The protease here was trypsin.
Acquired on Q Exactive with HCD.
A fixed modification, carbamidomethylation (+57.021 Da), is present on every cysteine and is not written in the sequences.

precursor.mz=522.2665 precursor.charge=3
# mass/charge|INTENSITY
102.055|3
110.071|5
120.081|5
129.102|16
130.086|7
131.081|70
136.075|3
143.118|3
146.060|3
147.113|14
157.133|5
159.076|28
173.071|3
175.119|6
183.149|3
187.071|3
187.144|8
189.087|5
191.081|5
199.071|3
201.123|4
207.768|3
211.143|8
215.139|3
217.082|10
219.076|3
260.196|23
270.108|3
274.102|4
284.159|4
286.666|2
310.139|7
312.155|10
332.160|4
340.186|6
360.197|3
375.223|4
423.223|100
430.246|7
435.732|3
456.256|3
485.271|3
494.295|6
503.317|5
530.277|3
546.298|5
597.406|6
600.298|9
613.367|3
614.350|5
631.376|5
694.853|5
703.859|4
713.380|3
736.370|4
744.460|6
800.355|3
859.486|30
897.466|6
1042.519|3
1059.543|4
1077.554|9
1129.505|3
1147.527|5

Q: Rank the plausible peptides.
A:
  SADTLW[Dioxidation]DIQKDLK: very likely

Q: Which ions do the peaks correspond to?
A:
m/z 147.113: y1+
m/z 260.196: y2+
m/z 375.223: y3+
m/z 503.317: y4+
m/z 631.376: y5+
m/z 744.460: y6+
m/z 859.486: y7+
m/z 430.246: y7++
m/z 1077.554: y8+
m/z 703.859: y11++
m/z 159.076: b2+
m/z 274.102: b3+
m/z 129.102: y1-H2O+
m/z 130.086: y1-NH3+
m/z 613.367: y5-H2O+
m/z 614.350: y5-NH3+
m/z 1059.543: y8-H2O+
m/z 530.277: y8-H2O++
m/z 694.853: y11-H2O++
m/z 131.081: a2+
m/z 187.071: AD internal
m/z 187.144: TL-CO internal
m/z 189.087: DT-CO internal
m/z 199.071: DT-H2O internal
m/z 215.139: TL internal
m/z 217.082: DT internal
m/z 332.160: LW[Dioxidation] internal
m/z 485.271: DIQK internal

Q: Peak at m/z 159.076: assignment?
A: m/z 159.076, ion b2+, the first 2 residues (SA), charge 1+.

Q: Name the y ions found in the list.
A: y1, y2, y3, y4, y5, y6, y7, y8 and y11.

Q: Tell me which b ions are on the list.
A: b2 and b3.